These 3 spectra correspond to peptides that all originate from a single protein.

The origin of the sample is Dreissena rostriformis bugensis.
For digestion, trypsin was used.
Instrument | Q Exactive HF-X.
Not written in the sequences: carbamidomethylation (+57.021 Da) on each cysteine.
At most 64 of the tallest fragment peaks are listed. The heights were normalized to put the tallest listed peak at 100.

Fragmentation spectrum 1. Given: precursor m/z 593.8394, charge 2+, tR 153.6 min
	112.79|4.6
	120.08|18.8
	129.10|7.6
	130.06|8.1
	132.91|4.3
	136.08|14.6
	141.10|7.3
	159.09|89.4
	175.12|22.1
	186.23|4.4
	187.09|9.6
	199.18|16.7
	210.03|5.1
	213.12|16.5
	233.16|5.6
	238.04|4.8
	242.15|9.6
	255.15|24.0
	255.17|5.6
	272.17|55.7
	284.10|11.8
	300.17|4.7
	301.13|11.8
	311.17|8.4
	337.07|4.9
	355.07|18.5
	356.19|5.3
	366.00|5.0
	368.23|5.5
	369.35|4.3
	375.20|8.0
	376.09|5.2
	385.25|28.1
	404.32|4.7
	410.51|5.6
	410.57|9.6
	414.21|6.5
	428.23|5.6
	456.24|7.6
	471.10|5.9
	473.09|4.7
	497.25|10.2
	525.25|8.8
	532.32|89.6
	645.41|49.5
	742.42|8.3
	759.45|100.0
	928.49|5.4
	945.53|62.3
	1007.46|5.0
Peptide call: AGLWNLFLPR 0.99
Marked peaks: 759.45 is y6; 532.32 is y4; 159.09 is W immonium; 945.53 is y7; 272.17 is y2; 645.41 is y5; 385.25 is y3; 255.15 is y2-NH3; 175.12 is y1; 120.08 is F immonium; 301.13 is int. WN; 242.15 is b3; 525.25 is b5-NH3; 742.42 is y6-NH3; 375.20 is int. NLF; 414.21 is int. LWN; 428.23 is b4; 368.23 is y3-NH3; 300.17 is int. LW

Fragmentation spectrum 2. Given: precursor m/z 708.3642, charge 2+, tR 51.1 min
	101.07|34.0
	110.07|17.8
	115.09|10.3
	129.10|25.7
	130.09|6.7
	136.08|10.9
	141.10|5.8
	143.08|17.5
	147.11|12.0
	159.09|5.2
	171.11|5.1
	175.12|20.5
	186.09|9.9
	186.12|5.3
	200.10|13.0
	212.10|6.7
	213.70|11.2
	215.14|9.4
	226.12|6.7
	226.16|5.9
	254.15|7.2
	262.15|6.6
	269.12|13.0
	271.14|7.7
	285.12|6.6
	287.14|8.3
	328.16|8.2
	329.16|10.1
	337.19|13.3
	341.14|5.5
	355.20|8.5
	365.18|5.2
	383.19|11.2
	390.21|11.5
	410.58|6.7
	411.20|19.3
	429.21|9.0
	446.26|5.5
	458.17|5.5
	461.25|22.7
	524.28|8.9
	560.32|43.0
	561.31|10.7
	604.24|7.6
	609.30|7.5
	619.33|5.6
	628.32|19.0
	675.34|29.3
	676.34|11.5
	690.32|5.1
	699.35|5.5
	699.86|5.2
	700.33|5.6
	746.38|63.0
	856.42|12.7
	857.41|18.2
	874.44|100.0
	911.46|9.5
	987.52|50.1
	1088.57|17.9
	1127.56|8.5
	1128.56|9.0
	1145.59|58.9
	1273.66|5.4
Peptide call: AAQGTIQADVAQSR 0.99
Marked peaks: 874.44 is y8; 746.38 is y7; 1145.59 is y11; 987.52 is y9; 560.32 is y5; 101.07 is Q immonium; 675.34 is y6; 461.25 is y4; 175.12 is y1; 411.20 is b5-H2O; 628.32 is y12-H2O++; 857.41 is y8-NH3; 1088.57 is y10; 143.08 is b2; 269.12 is int. QGT-H2O; 200.10 is int. AQ; 856.42 is b9; 390.21 is y3; 115.09 is a2; 186.09 is int. QG; 215.14 is int. TI; 1128.56 is y11-NH3; 429.21 is b5; 524.28 is b6-H2O; 287.14 is int. QGT; 328.16 is b4; 271.14 is b3; 262.15 is y2; 1273.66 is y12; 365.18 is y7-NH3++; 171.11 is int. VA

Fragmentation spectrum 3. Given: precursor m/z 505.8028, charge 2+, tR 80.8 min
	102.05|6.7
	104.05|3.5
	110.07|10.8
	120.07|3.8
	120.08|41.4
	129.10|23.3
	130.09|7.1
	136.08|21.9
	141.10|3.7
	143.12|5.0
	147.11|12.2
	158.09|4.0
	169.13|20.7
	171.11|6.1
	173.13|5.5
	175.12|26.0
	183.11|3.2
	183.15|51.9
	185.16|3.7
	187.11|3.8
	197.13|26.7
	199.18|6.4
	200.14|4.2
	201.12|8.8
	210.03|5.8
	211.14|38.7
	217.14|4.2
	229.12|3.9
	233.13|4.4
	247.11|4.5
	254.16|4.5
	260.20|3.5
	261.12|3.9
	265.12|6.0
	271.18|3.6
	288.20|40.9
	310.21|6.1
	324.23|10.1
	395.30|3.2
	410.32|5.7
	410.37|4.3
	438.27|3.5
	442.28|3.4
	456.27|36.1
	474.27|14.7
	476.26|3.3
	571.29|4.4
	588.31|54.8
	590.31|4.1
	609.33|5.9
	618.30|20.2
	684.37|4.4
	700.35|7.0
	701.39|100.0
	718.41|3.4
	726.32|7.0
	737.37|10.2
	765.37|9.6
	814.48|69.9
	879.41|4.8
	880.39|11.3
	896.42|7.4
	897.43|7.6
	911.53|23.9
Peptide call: VPLLNGEIR 0.99
Marked peaks: 701.39 is y6; 814.48 is y7; 588.31 is y5; 183.15 is int. PL-CO; 288.20 is y2; 211.14 is int. PL; 456.27 is y8++; 197.13 is b2; 175.12 is y1; 911.53 is y8; 169.13 is a2; 474.27 is y4; 324.23 is int. PLL; 102.05 is E immonium; 310.21 is b3; 571.29 is y5-NH3; 158.09 is y1-NH3; 271.18 is y2-NH3; 438.27 is int. PLLN

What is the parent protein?
Acyl-CoA dehydrogenase (DPMN_187919, A0A9D4DPW6, Dreissena polymorpha).

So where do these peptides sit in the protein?
AGLWNLFLPR (66-75), VPLLNGEIR (136-144), AAQGTIQADVAQSR (306-319).

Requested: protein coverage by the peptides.
33 of 416 residues (8%).